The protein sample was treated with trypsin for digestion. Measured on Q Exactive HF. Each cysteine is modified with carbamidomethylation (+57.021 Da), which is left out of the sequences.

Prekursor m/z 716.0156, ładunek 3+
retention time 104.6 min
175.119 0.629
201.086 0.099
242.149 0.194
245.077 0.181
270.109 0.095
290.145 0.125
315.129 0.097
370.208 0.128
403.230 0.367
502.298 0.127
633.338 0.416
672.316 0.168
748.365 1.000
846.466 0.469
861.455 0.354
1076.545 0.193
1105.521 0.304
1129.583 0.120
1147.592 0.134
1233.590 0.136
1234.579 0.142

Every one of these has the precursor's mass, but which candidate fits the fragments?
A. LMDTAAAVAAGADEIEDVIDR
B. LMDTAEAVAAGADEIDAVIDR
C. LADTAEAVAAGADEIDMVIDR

C
Series b and y, matched ions: 4 for A, 4 for B and 10 for C.

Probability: 99%
Labelled peaks:
y1	175.12
internal AE	201.09
internal AVA	242.15
internal DE	245.08
y2	290.15
internal AGAD	315.13
y3	403.23
y4	502.30
y5	633.34
b7	672.32
y6	748.37
y7	861.46
y9	1105.52
y11	1233.59